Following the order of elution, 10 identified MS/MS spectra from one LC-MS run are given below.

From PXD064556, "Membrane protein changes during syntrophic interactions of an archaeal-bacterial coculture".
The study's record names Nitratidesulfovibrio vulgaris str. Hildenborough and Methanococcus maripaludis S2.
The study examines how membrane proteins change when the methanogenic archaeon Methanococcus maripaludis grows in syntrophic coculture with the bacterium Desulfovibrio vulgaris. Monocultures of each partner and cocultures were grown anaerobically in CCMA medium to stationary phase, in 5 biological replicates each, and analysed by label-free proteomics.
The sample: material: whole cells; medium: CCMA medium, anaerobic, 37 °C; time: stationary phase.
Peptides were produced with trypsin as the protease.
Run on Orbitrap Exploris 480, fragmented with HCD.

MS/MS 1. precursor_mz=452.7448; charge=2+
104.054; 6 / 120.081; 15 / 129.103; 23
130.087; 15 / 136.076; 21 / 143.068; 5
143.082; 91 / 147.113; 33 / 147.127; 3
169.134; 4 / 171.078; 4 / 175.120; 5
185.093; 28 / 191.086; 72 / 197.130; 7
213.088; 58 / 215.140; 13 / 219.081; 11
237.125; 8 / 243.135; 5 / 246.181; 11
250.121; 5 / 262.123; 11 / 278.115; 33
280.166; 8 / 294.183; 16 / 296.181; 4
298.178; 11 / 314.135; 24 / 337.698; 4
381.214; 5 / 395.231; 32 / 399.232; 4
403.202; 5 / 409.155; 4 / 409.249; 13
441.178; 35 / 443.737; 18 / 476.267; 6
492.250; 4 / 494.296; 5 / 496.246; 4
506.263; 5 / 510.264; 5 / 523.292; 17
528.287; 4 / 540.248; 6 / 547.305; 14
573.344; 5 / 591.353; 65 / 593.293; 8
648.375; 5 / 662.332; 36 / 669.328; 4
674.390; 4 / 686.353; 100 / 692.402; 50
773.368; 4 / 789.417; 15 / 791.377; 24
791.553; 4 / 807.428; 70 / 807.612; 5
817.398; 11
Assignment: PDTPVTFK (high)
Mods: none; Theoretical neutral mass: 903.4702 Da; Taxon: Nitratidesulfovibrio vulgaris
Fragment matches: 147.113: y(1) +K, 294.183: y(2) +F, 395.231: y(3) +T, 494.296: y(4) +V, 591.353: y(5) +P, 296.181: y(5)++, 692.402: y(6) +T, 807.428: y(7) +D, 213.088: b(2) +PD, 314.135: b(3) +T, 129.103: y(1)-H2O, 130.087: y(1)-NH3, 573.344: y(5)-H2O, 674.390: y(6)-H2O, 337.698: y(6)-H2O++, 789.417: y(7)-H2O, 492.250: b(5)-H2O, 593.293: b(6)-H2O, 185.093: a(2), 443.737: prec-H2O++, 169.134: PV-CO internal, 197.130: PV internal, 280.166: TPV-H2O internal, 298.178: TPV internal, 120.081: imm. F
Another precursor seems to contribute: SMYNYVK (2+, m/z 452.72): 219.081: b(2), 246.181: y(2), 409.249: y(3), 523.292: y(4), 686.353: y(5), 817.398: y(6)

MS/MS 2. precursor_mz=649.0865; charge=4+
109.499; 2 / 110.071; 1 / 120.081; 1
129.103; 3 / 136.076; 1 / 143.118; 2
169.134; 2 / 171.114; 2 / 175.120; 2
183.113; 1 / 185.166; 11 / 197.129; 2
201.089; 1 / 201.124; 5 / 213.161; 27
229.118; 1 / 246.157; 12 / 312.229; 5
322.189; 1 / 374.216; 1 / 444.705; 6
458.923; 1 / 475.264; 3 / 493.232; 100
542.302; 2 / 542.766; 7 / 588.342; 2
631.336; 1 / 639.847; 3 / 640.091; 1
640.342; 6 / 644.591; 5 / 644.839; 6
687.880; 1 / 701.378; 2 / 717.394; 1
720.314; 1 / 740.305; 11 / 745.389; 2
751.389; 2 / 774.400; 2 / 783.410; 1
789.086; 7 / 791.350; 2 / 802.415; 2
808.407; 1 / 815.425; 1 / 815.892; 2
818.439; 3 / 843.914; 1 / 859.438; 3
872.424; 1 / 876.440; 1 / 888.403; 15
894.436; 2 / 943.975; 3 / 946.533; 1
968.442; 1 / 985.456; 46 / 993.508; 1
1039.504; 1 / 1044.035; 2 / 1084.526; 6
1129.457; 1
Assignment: EVITRYDINDYKHKTELTAQR (fairly high)
Mods: none; Theoretical neutral mass: 2592.3296 Da; Taxon: Nitratidesulfovibrio vulgaris
Fragment matches: 175.120: y(1) +R, 374.216: y(3) +AQ, 475.264: y(4) +T, 717.394: y(6) +EL, 818.439: y(7) +T, 946.533: y(8) +K, 542.302: y(9)++ +H, 687.880: y(11)++ +YK, 458.923: y(11)+++, 745.389: y(12)++ +D, 802.415: y(13)++ +N, 751.389: y(18)+++, 789.086: y(19)+++ +I, 229.118: b(2) +EV, 859.438: b(7)-H2O, 815.892: b(13)-NH3++, 201.124: a(2), 644.591: prec-H2O++++, 644.839: prec-NH3++++, 110.071: imm. H, 136.076: imm. Y
Another precursor seems to contribute: VIVPPANNMDAR (2+, m/z 648.84): 213.161: b(2), 246.157: y(2), 312.229: b(3), 720.314: y(6), 791.350: y(7), 888.403: y(8), 985.456: y(9), 1084.526: y(10)

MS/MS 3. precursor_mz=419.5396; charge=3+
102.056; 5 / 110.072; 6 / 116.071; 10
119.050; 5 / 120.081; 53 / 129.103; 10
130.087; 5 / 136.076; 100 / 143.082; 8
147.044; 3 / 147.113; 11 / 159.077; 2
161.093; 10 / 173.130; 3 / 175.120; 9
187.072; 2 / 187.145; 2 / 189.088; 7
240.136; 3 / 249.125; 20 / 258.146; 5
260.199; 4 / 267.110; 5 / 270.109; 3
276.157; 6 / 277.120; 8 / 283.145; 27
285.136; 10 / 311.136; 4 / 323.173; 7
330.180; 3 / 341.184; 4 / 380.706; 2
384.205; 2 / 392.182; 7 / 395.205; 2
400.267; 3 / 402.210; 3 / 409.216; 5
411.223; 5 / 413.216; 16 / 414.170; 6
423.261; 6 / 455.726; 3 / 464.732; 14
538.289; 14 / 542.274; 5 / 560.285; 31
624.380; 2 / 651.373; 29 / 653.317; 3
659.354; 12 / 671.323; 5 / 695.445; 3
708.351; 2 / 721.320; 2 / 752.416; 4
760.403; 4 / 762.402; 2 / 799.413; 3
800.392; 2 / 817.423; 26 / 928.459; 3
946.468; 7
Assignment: YFEGTVFHEK (high)
Mods: none; Theoretical neutral mass: 1255.5873 Da; Taxon: Methanococcus maripaludis
Fragment matches: 147.113: y(1) +K, 276.157: y(2) +E, 413.216: y(3) +H, 560.285: y(4) +F, 659.354: y(5) +V, 330.180: y(5)++, 760.403: y(6) +T, 380.706: y(6)++, 817.423: y(7) +G, 409.216: y(7)++, 946.468: y(8) +E, 129.103: y(1)-H2O, 130.087: y(1)-NH3, 258.146: y(2)-H2O, 395.205: y(3)-H2O, 542.274: y(4)-H2O, 799.413: y(7)-H2O, 800.392: y(7)-NH3, 928.459: y(8)-H2O, 464.732: y(8)-H2O++, 283.145: a(2), 159.077: GT internal, 187.072: EG internal, 249.125: FE-CO internal, 267.110: HE internal, 277.120: FE internal, 285.136: FH internal, 384.205: VFH internal, 102.056: imm. E, 110.072: imm. H, 120.081: imm. F, 136.076: imm. Y

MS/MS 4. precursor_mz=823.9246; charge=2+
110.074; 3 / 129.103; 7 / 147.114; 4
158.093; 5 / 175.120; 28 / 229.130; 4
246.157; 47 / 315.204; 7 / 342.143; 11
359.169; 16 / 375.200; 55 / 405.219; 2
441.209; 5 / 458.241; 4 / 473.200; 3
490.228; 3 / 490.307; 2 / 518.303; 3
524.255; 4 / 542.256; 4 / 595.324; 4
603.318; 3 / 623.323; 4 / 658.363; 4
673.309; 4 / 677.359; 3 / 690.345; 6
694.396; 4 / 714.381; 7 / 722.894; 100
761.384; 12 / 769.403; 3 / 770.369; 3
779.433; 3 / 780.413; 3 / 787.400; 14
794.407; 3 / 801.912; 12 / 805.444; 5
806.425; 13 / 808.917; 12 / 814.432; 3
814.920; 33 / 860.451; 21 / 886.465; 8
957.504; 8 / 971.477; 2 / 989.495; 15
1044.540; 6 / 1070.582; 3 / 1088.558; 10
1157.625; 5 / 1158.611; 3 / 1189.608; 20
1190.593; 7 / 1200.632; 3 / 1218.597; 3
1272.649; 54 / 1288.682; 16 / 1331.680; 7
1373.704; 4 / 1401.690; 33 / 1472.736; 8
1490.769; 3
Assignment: SDRVTVEVASLDEAR (high)
Mods: none; Theoretical neutral mass: 1645.8271 Da; Taxon: Nitratidesulfovibrio vulgaris
Fragment matches: 175.120: y(1) +R, 246.157: y(2) +A, 375.200: y(3) +E, 490.228: y(4) +D, 603.318: y(5) +L, 690.345: y(6) +S, 761.384: y(7) +A, 860.451: y(8) +V, 989.495: y(9) +E, 1088.558: y(10) +V, 1189.608: y(11) +T, 1288.682: y(12) +V, 722.894: y(13)++ +R, 780.413: y(14)++ +D, 359.169: b(3) +SDR, 458.241: b(4) +V, 787.400: b(7) +TVE, 886.465: b(8) +V, 957.504: b(9) +A, 1044.540: b(10) +S, 1157.625: b(11) +L, 1272.649: b(12) +D, 1401.690: b(13) +E, 1472.736: b(14) +A, 158.093: y(1)-NH3, 229.130: y(2)-NH3, 473.200: y(4)-NH3, 971.477: y(9)-H2O, 714.381: y(13)-NH3++, 342.143: b(3)-NH3, 441.209: b(4)-NH3, 542.256: b(5)-NH3, 770.369: b(7)-NH3, 1373.704: a(13), 814.920: prec-H2O++

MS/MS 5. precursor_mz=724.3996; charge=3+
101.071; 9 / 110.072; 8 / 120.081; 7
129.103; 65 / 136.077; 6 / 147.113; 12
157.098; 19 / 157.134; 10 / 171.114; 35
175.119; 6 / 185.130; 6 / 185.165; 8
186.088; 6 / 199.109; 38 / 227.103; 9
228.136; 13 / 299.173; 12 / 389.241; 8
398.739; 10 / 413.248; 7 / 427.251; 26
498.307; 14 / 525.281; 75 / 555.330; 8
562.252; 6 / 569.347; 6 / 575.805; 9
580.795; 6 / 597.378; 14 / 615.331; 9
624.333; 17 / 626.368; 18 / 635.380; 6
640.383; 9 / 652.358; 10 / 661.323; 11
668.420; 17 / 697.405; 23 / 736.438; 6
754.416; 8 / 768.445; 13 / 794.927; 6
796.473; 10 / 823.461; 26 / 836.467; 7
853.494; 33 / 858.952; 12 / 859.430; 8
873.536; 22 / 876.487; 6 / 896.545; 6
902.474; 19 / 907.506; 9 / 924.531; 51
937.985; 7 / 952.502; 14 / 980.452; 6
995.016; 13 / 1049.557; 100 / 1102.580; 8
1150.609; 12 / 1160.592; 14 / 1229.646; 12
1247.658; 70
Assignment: GVAAKAVAQGAPTPESTFVLEK (high)
Mods: none; Theoretical neutral mass: 2170.1634 Da; Taxon: Nitratidesulfovibrio vulgaris
Fragment matches: 147.113: y(1) +K, 389.241: y(3) +LE, 635.380: y(5) +FV, 823.461: y(7) +ST, 952.502: y(8) +E, 1049.557: y(9) +P, 525.281: y(9)++, 1150.609: y(10) +T, 575.805: y(10)++, 1247.658: y(11) +P, 624.333: y(11)++, 157.098: b(2) +GV, 228.136: b(3) +A, 299.173: b(4) +A, 498.307: b(6) +KA, 597.378: b(7) +V, 796.473: b(9) +AQ, 398.739: b(9)++, 853.494: b(10) +G, 427.251: b(10)++, 924.531: b(11) +A, 1229.646: y(11)-H2O, 615.331: y(11)-H2O++, 836.467: b(10)-NH3, 907.506: b(11)-NH3, 129.103: a(2), 171.114: VA internal, 186.088: QG internal, 199.109: PT internal, 227.103: PE internal, 562.252: PESTF internal, 661.323: PESTFV internal, 101.071: imm. Q, 120.081: imm. F

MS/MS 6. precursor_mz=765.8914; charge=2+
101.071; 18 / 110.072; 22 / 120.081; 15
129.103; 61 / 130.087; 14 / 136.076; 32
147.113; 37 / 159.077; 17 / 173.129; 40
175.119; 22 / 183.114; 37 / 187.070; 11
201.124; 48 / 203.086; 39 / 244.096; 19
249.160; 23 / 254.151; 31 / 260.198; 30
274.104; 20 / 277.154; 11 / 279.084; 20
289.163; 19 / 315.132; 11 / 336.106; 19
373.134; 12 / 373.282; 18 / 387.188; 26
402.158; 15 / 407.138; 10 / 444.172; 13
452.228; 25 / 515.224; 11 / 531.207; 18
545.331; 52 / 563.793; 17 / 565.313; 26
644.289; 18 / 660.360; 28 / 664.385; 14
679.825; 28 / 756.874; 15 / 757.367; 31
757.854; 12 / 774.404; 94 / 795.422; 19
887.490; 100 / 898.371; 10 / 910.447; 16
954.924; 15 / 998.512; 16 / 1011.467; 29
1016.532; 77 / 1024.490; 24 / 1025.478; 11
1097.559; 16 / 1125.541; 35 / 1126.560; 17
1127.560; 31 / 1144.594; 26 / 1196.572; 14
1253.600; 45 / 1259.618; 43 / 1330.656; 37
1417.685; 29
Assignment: ISADQELNDGDIIK (high)
Mods: none; Theoretical neutral mass: 1529.7573 Da; Taxon: Methanococcus maripaludis
Fragment matches: 147.113: y(1) +K, 260.198: y(2) +I, 373.282: y(3) +I, 545.331: y(5) +GD, 660.360: y(6) +D, 774.404: y(7) +N, 887.490: y(8) +L, 1016.532: y(9) +E, 1144.594: y(10) +Q, 1259.618: y(11) +D, 1330.656: y(12) +A, 1417.685: y(13) +S, 201.124: b(2) +IS, 387.188: b(4) +AD, 644.289: b(6) +QE, 129.103: y(1)-H2O, 130.087: y(1)-NH3, 998.512: y(9)-H2O, 1127.560: y(10)-NH3, 563.793: y(10)-H2O++, 183.114: b(2)-H2O, 254.151: b(3)-H2O, 173.129: a(2), 159.077: SA internal, 187.070: AD internal, 244.096: DQ internal, 274.104: SAD internal, 315.132: ADQ internal, 444.172: ADQE internal, 101.071: imm. Q

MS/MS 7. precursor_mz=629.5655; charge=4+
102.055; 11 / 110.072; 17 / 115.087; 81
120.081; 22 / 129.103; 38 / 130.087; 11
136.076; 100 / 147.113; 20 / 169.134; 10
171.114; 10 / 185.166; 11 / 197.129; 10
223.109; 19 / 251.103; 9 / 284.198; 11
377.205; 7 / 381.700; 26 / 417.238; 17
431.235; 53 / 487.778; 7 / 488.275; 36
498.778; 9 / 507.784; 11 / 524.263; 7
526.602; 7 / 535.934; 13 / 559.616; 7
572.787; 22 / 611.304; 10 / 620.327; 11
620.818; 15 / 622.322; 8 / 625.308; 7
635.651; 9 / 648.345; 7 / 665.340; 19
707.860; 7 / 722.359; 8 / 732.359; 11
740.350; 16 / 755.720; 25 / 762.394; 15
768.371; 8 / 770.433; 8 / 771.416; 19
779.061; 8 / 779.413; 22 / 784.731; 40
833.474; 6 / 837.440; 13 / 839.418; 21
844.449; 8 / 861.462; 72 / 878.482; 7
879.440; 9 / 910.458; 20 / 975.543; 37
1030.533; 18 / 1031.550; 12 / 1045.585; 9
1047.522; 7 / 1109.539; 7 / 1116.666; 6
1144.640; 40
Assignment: YSFVRDNFKDVPHAVEYATEK (high)
Mods: none; Theoretical neutral mass: 2514.2179 Da; Taxon: Nitratidesulfovibrio vulgaris
Fragment matches: 147.113: y(1) +K, 377.205: y(3) +TE, 611.304: y(5) +YA, 740.350: y(6) +E, 839.418: y(7) +V, 910.458: y(8) +A, 1047.522: y(9) +H, 524.263: y(9)++, 572.787: y(10)++ +P, 622.322: y(11)++ +V, 755.720: y(19)+++, 784.731: y(20)+++ +S, 251.103: b(2) +YS, 768.371: b(6), 535.934: b(13)+++, 559.616: b(14)+++ +A, 635.651: b(16)+++ +VE, 129.103: y(1)-H2O, 130.087: y(1)-NH3, 879.440: b(15)-H2O++, 223.109: a(2), 625.308: prec-NH3++++, 102.055: imm. E, 110.072: imm. H, 120.081: imm. F, 136.076: imm. Y

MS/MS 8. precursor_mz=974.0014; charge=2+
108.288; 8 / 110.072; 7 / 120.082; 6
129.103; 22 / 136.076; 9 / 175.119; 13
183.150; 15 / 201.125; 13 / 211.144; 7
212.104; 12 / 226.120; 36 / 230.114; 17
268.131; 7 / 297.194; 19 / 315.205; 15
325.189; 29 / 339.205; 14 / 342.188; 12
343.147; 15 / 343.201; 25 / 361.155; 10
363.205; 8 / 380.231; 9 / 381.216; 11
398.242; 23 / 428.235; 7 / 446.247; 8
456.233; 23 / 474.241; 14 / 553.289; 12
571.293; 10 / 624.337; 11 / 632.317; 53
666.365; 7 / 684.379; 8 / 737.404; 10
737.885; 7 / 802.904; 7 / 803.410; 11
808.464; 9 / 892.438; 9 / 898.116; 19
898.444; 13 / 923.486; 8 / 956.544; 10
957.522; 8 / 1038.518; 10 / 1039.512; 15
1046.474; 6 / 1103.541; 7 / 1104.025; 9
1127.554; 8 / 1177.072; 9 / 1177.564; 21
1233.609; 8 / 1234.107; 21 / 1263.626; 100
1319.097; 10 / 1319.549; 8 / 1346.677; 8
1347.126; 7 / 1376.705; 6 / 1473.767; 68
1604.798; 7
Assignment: AGTIMPIPQDDALATYAAK (high)
Mods: none; Theoretical neutral mass: 1945.9819 Da; Taxon: Nitratidesulfovibrio vulgaris
Fragment matches: 624.337: y(6), 808.464: y(8) +AL, 923.486: y(9) +D, 1038.518: y(10) +D, 1263.626: y(12) +PQ, 632.317: y(12)++, 1376.705: y(13) +I, 1473.767: y(14) +P, 1604.798: y(15) +M, 802.904: y(15)++, 230.114: b(3) +AGT, 343.201: b(4) +I, 474.241: b(5) +M, 571.293: b(6) +P, 684.379: b(7) +I, 129.103: y(1)-H2O, 201.125: y(2)-NH3, 212.104: b(3)-H2O, 325.189: b(4)-H2O, 456.233: b(5)-H2O, 666.365: b(7)-H2O, 315.205: a(4), 446.247: a(5), 183.150: PI-CO internal, 211.144: PI internal, 226.120: PQ internal, 339.205: IPQ internal, 342.188: IMP internal, 136.076: imm. Y, 803.410: y(15)++ isotope

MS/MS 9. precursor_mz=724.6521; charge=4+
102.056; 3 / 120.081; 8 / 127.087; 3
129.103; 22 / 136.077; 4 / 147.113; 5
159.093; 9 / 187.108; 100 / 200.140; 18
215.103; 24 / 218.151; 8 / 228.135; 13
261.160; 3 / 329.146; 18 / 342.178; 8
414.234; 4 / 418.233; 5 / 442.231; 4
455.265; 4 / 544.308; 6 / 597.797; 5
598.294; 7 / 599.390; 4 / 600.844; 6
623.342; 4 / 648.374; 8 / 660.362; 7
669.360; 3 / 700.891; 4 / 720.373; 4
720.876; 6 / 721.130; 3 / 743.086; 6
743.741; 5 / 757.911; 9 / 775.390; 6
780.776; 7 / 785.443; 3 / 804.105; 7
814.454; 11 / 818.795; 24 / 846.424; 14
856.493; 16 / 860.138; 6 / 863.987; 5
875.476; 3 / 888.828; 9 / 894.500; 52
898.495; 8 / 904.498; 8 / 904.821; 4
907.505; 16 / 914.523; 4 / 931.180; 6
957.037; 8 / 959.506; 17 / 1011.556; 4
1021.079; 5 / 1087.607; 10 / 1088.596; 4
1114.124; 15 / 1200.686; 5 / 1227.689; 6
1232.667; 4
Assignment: DVNINIGEKVSVLNAEIKLADIEAEAK (high)
Mods: none; Theoretical neutral mass: 2894.5601 Da; Taxon: Methanococcus maripaludis
Fragment matches: 147.113: y(1) +K, 218.151: y(2) +A, 418.233: y(4) +AE, 660.362: y(6) +IE, 775.390: y(7) +D, 846.424: y(8) +A, 959.506: y(9) +L, 1087.607: y(10) +K, 544.308: y(10)++, 1200.686: y(11) +I, 600.844: y(11)++, 700.891: y(13)++ +AE, 757.911: y(14)++ +N, 814.454: y(15)++ +L, 863.987: y(16)++ +V, 907.505: y(17)++ +S, 957.037: y(18)++ +V, 1021.079: y(19)++ +K, 1114.124: y(21)++ +GE, 743.086: y(21)+++, 780.776: y(22)+++ +I, 1227.689: y(23)++ +N, 818.795: y(23)+++, 856.493: y(24)+++ +I, 894.500: y(25)+++ +N, 215.103: b(2) +DV, 329.146: b(3) +N, 442.231: b(4) +I, 669.360: b(6) +NI, 129.103: y(1)-H2O, 200.140: y(2)-H2O, 898.495: y(17)-H2O++, 187.108: a(2), 414.234: a(4), 228.135: NI internal, 342.178: NIN internal, 455.265: NINI internal, 102.056: imm. E

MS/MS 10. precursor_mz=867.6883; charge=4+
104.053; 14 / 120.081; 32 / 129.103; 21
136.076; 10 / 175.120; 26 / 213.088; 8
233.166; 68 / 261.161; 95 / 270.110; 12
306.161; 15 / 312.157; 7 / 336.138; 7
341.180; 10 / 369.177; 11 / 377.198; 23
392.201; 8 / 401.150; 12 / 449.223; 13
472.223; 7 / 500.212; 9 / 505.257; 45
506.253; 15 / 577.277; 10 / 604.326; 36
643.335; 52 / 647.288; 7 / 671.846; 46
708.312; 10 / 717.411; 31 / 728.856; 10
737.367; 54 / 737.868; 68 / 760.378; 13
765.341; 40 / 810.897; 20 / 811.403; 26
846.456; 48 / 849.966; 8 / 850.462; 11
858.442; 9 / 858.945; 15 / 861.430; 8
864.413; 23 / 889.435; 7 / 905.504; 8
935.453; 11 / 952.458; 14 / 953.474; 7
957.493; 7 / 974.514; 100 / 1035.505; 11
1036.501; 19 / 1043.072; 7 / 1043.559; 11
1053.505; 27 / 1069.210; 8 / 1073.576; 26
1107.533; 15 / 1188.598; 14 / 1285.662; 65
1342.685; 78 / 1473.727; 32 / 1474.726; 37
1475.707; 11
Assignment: TPGHPEYGITPGVETTTGPLGQGIATAVGMAMAER (fairly high)
Mods: none; Theoretical neutral mass: 3466.6861 Da; Taxon: Nitratidesulfovibrio vulgaris
Fragment matches: 175.120: y(1) +R, 577.277: y(5), 708.312: y(6) +M, 765.341: y(7) +G, 864.413: y(8) +V, 935.453: y(9) +A, 1036.501: y(10) +T, 1107.533: y(11) +A, 952.458: b(9), 1053.505: b(10) +T, 957.493: y(20)-H2O++, 1035.505: b(10)-H2O, 889.435: b(18)-H2O++, 104.053: imm. M, 136.076: imm. Y
Another precursor seems to contribute: IFMGPDVQELVQAMR (2+, m/z 867.44): 261.161: b(2), 306.161: y(2), 377.198: y(3), 392.201: b(3), 449.223: b(4), 505.257: y(4), 604.326: y(5), 717.411: y(6), 760.378: b(7), 846.456: y(7), 974.514: y(8), 1073.576: y(9), 1285.662: y(11), 1342.685: y(12), 1473.727: y(13)